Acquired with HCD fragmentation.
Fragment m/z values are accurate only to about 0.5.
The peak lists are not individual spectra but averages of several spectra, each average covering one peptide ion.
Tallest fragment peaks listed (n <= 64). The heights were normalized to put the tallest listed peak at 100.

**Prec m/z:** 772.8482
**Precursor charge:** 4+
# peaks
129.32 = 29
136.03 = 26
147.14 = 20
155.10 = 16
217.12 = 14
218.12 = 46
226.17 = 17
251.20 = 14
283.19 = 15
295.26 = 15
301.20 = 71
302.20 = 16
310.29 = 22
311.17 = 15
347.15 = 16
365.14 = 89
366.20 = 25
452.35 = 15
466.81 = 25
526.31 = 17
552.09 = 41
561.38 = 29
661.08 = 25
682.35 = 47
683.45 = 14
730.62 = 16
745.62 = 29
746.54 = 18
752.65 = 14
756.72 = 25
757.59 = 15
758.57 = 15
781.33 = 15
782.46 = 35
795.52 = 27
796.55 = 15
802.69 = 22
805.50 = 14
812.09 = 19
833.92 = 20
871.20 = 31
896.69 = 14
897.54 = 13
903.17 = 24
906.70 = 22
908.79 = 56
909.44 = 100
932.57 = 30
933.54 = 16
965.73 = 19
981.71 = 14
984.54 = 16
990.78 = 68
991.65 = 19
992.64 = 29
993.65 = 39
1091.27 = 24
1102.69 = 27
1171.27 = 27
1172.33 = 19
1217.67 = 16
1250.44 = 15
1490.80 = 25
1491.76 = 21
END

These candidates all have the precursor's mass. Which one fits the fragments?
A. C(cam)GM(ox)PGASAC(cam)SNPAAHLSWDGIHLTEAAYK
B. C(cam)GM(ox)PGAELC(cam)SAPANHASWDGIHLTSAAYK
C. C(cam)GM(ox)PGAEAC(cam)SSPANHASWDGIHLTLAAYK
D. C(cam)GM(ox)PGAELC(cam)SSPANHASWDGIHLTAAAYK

A fits best. Matching the b and y ions to the spectrum gives 31 for A, 14 for B, 14 for C and 15 for D.

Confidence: 99%
Ions assigned:
m/z 147.14: y1
m/z 310.29: y2
m/z 452.35: y4
m/z 682.35: y6
m/z 795.52: y7
m/z 932.57: y8
m/z 466.81: y8++
m/z 1102.69: y10
m/z 552.09: y10++
m/z 1217.67: y11
m/z 1490.80: y13
m/z 802.69: y14++
m/z 871.20: y15++
m/z 906.70: y16++
m/z 990.78: y18++
m/z 661.08: y18+++
m/z 1091.27: y20++
m/z 1171.27: y21++
m/z 781.33: y21+++
m/z 1250.44: y23++
m/z 908.79: y26+++
m/z 218.12: b2
m/z 365.14: b3
m/z 993.65: b19++
m/z 347.15: b3-H2O
m/z 981.71: y18-H2O++ or b28+++
m/z 136.03: immonium Y
m/z 366.20: b3 13C
m/z 683.45: y6 13C
m/z 796.55: y7 13C
m/z 933.54: y8 13C
m/z 1491.76: y13 13C